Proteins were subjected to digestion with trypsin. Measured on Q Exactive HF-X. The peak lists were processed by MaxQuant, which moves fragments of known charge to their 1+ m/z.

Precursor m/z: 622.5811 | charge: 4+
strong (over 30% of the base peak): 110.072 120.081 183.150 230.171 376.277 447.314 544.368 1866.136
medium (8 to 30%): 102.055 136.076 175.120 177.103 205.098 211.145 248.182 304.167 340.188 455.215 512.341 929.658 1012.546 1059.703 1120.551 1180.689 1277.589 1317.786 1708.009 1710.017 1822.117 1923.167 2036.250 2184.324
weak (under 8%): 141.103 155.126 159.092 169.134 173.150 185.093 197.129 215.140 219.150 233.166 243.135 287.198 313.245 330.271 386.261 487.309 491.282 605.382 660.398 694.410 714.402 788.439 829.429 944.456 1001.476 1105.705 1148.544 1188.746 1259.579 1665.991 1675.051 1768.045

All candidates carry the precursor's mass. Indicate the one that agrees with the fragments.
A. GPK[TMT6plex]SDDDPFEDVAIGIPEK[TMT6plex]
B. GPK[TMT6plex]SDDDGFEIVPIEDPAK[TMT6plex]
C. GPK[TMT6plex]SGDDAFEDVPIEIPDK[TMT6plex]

Candidate B: GPK[TMT6plex]SDDDGFEIVPIEDPAK[TMT6plex].

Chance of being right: 0.99
Ion assignments:
- imm. E, 102.055
- imm. F, 120.081
- cleaved tag, 230.171
- int PIE, 340.188
- y1, 376.277
- y2, 447.314
- int PIED, 455.215
- y7-NH3²⁺, 491.282
- b3, 512.341
- y3, 544.368
- b5, 714.402
- y5, 788.439
- b6, 829.429
- b7, 944.456
- b8, 1001.476
- a9, 1120.551
- b9, 1148.544
- b10-H2O, 1259.579
- b10, 1277.589